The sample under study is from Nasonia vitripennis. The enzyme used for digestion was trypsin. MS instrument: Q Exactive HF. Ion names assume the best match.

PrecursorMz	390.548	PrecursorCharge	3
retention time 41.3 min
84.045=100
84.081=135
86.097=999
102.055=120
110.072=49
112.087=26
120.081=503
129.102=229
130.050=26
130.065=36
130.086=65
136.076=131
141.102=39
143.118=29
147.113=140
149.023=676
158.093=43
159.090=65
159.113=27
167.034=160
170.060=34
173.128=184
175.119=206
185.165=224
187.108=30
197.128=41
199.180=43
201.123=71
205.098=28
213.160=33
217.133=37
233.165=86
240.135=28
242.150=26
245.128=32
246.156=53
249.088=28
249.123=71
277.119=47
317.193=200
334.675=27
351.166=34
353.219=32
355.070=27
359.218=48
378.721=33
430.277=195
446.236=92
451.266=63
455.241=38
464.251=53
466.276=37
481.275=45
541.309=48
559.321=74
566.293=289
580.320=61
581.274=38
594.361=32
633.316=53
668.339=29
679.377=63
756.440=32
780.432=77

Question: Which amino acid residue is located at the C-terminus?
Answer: R, that is, arginine.

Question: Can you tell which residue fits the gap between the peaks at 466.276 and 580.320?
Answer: Gap 114.044: asparagine (N), residue mass 114.043.

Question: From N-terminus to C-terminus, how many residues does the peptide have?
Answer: 9 residues in total.

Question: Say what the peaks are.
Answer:
175.12 → y1
466.28 → y3
580.32 → y4
780.43 → y6
455.24 → y7++
158.09 → y1-NH3
446.24 → y7-H2O++
233.17 → a2
84.05 → imm. E-H2O
84.08 → imm. K-NH3
86.10 → imm. L/I
102.06 → imm. E
112.09 → imm. R-NH3
120.08 → imm. F
136.08 → imm. Y

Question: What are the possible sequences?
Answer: LFESLNYKR
Posterior probability: 99%

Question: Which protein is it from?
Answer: N-acetyltransferase domain-containing protein (A0A7M7QU12), residues 269 to 277.